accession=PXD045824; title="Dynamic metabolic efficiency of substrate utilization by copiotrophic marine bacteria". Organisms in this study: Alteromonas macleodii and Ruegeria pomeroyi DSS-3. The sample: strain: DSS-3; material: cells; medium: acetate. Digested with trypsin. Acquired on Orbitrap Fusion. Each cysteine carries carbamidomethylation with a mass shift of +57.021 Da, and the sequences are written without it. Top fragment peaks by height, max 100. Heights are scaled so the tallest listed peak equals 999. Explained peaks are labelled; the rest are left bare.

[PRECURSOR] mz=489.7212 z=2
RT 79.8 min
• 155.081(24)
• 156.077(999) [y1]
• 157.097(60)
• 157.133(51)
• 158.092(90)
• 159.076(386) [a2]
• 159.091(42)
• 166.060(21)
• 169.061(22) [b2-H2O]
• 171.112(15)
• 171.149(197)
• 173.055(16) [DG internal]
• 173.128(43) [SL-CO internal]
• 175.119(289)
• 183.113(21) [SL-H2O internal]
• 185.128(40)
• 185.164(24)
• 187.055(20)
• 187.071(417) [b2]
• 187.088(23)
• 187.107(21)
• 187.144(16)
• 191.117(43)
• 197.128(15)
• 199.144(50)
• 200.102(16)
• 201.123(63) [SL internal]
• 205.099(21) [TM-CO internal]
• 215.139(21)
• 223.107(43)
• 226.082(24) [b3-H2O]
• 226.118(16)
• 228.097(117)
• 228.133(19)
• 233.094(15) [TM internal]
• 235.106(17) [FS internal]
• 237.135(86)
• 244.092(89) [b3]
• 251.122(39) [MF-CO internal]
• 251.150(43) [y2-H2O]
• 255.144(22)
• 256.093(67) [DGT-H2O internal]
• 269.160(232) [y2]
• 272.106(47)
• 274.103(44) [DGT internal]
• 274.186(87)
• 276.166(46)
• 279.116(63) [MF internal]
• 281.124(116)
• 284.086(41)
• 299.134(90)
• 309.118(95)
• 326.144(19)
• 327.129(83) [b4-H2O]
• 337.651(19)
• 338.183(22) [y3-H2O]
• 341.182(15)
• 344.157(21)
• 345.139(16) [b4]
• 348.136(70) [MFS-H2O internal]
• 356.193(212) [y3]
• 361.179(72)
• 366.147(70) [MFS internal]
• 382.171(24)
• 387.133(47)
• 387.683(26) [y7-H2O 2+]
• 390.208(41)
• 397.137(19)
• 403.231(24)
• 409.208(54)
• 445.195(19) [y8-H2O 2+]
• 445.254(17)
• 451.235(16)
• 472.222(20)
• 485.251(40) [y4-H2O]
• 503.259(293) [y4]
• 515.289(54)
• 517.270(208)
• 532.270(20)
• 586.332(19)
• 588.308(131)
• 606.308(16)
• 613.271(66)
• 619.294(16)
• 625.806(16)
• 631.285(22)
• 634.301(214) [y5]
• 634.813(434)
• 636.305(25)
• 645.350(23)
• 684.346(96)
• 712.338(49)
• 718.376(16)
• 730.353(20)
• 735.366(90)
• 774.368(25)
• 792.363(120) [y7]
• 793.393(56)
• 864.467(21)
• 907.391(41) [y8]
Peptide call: ADGTMFSLH
P(correct): 0.99
Not ruled out: none in contention
Elemental formula: C42H63N11O14S
Monoisotopic mass: 977.4277 Da
Precursor mass error: +0.2 ppm
Explained intensity: 51%
Bonds covered: 8 of 8
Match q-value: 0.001
Measured neutral mass: 977.428 Da
Peptide ends: one end was not made by the enzyme
Order taken from the database: none